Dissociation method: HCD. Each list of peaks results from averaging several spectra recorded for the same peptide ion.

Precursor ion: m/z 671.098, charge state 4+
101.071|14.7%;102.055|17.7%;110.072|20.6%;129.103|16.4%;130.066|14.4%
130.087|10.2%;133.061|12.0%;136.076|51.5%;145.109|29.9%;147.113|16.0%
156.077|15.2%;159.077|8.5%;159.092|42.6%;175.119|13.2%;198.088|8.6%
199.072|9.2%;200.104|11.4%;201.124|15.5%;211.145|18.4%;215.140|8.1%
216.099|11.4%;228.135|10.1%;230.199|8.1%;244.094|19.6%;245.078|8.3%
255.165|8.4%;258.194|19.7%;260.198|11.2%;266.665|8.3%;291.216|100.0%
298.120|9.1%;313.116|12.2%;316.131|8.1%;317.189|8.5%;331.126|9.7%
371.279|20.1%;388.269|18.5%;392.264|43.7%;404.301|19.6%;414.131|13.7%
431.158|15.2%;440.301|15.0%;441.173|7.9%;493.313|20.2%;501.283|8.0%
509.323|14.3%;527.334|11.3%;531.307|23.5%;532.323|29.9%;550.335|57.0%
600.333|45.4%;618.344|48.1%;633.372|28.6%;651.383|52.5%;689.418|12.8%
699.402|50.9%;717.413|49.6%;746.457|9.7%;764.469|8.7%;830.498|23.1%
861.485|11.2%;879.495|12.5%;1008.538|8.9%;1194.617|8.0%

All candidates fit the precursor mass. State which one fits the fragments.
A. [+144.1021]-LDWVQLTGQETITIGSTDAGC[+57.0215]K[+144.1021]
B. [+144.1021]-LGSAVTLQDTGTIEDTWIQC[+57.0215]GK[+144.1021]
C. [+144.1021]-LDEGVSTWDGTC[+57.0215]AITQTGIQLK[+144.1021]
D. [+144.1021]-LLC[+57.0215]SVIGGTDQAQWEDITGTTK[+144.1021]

Option D: [+144.1021]-LLC[+57.0215]SVIGGTDQAQWEDITGTTK[+144.1021].

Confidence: secure
Assigned peaks: 291.216 is y1, 550.335 is y4, 651.383 is y5, 699.402 is b5-H2O, 717.413 is b5, 618.344 is b4, 600.333 is b4-H2O, 392.264 is y2, 159.092 is imm(W), 532.323 is y4-H2O, 145.109 is cleaved tag, 633.372 is y5-H2O, 531.307 is b3, 830.498 is b6, 493.313 is y3, 371.279 is b2, 258.194 is b1, 244.094 is int(DQ), 102.055 is imm(E), 431.158 is int(WED), 101.071 is imm(Q), 689.418 is a5, 879.495 is y7, 200.104 is int(QA), 216.099 is int(GGT), 861.485 is y7-H2O, 228.135 is int(IGG), 331.126 is int(GGTD), 746.457 is y6-H2O, 298.120 is int(WE-H2O), 1008.538 is y8, 764.469 is y6, 198.088 is int(GGT-H2O), 159.077 is int(GT), 317.189 is y5-H2O++, 266.665 is y4-H2O++, 245.078 is int(ED), 316.131 is int(WE), 230.199 is a1, 215.140 is int(IT), 1194.617 is y9